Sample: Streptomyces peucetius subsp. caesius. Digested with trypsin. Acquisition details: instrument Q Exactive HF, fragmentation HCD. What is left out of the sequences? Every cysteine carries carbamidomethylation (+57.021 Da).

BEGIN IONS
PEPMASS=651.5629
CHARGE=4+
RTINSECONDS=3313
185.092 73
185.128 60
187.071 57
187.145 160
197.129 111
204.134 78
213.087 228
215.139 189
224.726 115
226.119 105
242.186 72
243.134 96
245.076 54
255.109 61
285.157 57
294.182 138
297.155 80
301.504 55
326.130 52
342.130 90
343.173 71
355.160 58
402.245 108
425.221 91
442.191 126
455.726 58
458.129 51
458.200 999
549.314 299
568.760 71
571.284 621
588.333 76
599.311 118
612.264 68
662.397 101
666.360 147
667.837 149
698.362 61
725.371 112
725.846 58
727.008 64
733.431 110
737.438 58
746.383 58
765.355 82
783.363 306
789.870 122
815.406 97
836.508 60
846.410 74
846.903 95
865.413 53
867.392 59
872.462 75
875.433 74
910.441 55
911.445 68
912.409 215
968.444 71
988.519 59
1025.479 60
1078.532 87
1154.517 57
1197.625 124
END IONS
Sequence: DRADIPDELEDHLRYPQDMFK
Match confidence: 99%
Alternatives: none
Modified residues: none | Formula: C113H171N31O38S | Precursor mass error: +3.9 ppm | Matched intensity: 57% | Backbone bonds with an ion: 12 of 20 | Residues the ladder does not order: D1-A3, P6-D7, L13-Y15, P16-D18, F20-K21
Labelled peaks: 294.182 y(2), 425.221 y(3), 765.355 y(6), 1197.625 y(9), 599.311 y(9)²⁺, 667.837 y(10)²⁺, 789.870 y(12)²⁺, 846.410 y(13)²⁺, 343.173 b(3), 458.200 b(4), 571.284 b(5), 783.363 b(7), 912.409 b(8), 1025.479 b(9), 1154.517 b(10), 727.008 b(18)³⁺, 255.109 b(2)-NH3, 568.760 b(10)-H2O²⁺, 185.092 int. PD-CO, 187.071 int. AD, 213.087 int. PD, 215.139 int. EL-CO, 226.119 int. PQ, 243.134 int. EL, 245.076 int. DE, 342.130 int. PDE